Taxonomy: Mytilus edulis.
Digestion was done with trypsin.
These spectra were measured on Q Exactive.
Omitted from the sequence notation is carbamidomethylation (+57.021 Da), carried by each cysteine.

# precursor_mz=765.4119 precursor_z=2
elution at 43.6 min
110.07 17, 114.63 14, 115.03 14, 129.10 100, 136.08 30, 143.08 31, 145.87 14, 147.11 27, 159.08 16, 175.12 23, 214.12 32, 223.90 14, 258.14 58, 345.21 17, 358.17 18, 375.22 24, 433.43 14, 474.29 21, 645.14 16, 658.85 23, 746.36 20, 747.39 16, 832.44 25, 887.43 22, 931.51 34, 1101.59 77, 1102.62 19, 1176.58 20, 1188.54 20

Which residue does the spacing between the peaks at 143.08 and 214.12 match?
The observed gap, 71.04, agrees with the residue mass of alanine (A), 71.04.

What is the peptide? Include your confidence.
AAASQGLVDKDVVEK (0.99)

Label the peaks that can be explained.
147.11 y1 +K | 375.22 y3 +VE | 474.29 y4 +V | 832.44 y7 +DKD | 931.51 y8 +V | 658.85 y12++ | 143.08 b2 +AA | 214.12 b3 +A | 129.10 y1-H2O | 258.14 y2-H2O | 159.08 internal-AS

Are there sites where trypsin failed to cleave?
It contains 1, located after K10.

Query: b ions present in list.
b2 and b3.